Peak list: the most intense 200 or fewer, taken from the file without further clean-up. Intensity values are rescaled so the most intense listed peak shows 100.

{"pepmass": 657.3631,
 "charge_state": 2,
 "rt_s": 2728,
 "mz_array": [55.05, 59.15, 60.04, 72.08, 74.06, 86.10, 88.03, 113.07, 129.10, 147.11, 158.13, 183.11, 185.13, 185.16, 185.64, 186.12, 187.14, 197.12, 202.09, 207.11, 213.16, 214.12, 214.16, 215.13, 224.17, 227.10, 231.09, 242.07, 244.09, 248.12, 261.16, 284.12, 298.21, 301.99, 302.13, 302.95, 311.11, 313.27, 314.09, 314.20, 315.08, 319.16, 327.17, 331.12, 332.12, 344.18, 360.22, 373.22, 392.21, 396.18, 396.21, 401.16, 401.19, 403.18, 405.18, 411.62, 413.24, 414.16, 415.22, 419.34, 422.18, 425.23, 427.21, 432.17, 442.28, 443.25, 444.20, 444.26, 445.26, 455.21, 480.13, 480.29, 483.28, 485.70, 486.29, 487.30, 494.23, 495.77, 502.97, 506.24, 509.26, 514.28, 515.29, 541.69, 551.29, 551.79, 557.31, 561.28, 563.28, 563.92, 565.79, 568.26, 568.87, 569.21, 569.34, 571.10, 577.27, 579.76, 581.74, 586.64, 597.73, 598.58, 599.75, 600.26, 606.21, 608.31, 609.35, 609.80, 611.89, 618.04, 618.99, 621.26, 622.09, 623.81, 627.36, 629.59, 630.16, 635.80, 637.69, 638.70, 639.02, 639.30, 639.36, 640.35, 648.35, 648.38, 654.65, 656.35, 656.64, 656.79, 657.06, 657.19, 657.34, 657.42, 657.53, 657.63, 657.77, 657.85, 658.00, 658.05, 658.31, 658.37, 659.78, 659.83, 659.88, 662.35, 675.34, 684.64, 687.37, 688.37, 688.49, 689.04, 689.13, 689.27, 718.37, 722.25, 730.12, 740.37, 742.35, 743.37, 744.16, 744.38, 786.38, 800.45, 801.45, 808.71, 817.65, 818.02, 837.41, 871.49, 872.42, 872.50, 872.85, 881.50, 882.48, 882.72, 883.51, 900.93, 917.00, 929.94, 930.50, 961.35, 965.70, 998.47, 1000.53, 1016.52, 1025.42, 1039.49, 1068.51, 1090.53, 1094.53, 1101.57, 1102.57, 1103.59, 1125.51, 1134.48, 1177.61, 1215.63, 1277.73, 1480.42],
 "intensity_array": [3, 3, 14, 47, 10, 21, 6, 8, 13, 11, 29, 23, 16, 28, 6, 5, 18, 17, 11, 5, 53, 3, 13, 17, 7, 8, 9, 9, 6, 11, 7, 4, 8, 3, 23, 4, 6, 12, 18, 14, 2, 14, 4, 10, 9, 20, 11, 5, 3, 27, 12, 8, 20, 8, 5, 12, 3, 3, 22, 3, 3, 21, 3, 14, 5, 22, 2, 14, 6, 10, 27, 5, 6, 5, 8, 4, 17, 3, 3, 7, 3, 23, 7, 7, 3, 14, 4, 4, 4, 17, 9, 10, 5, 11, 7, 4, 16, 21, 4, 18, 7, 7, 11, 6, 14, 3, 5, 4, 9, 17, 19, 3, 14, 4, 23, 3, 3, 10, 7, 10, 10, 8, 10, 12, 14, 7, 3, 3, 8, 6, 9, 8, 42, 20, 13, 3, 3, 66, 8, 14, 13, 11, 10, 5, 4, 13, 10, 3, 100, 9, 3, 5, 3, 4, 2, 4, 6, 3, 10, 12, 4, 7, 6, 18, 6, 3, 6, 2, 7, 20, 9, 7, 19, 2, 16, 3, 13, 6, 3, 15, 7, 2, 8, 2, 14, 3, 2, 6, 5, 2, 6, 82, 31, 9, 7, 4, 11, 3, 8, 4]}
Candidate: VITEAIPETVGGK, probability 90%
Elemental formula: C58H100N14O20 | Error: -9.3 ppm | Intensity explained: 32% | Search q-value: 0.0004 | Precursor neutral mass: 1312.712 Da
Fragment ions: 147.11 (y1), 261.16 (y3), 360.22 (y4), 687.37 (y7), 344.18 (y7^2), 800.45 (y8), 871.49 (y9), 1000.53 (y10), 1101.57 (y11), 551.29 (y11^2), 213.16 (b2), 314.20 (b3), 443.25 (b4), 514.28 (b5), 627.36 (b6), 129.10 (y1-H2O), 392.21 (y8-NH3^2), 425.23 (b4-H2O), 609.35 (b6-H2O), 185.16 (a2), 486.29 (a5), 648.38 (parent-H2O^2), 214.12 (VGG internal), 302.13 (TEA internal), 415.22 (ITEA internal), 427.21 (PETV internal), 72.08 (imm(V)), 74.06 (imm(T)), 86.10 (imm(L/I)), 214.16 (b2+i), 515.29 (b5+i), 688.37 (y7+i), 1102.57 (y11+i)

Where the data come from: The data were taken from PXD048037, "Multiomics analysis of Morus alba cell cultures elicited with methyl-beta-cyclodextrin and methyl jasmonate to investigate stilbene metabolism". Organism(s): Morus alba. Sample details: material: suspension culture cells; extract: total protein, phenol extraction, tryptic digest; treatment: control (unelicited); time: 24 h. Digestion was done with trypsin. How were the spectra acquired? On 6550 iFunnel Q-TOF LC/MS, using CID.